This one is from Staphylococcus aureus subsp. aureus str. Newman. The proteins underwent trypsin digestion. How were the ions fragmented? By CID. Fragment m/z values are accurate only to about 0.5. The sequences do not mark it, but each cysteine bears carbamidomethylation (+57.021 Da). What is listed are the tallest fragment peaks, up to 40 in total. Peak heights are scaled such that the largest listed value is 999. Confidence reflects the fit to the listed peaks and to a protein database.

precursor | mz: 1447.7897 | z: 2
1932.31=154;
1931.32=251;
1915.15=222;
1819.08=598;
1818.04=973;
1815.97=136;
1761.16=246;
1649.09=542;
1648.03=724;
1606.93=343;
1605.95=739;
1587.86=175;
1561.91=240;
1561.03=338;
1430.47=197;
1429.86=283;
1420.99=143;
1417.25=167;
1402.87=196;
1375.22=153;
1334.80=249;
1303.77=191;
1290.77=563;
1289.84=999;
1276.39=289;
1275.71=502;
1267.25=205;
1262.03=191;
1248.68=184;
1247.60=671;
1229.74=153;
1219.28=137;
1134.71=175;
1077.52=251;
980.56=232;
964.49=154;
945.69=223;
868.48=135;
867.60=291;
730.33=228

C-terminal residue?
Residue: lysine (K).

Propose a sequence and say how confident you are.
LGFKEMEEIGLSTGLPLVLHGGTGIPTK
ID confidence: secure

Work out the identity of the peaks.
730.33  y8 or y15^2
867.60  y9
868.48  y9 iso1
964.49  b8
980.56  y10
1077.52  b9
1134.71  b10
1219.28  b24^2
1229.74  b11-H2O
1247.60  b11
1248.68  b11 iso1
1275.71  b25^2
1289.84  y13
1290.77  y13 iso1
1334.80  b12
1402.87  y14
1561.03  y16
1561.91  y16 iso1
1587.86  b15-H2O
1605.95  b15
1606.93  b15 iso1
1648.03  y17
1649.09  y17 iso1
1761.16  y18
1815.97  b17
1818.04  y19
1819.08  y19 iso1
1915.15  b18
1931.32  y20
1932.31  y20 iso1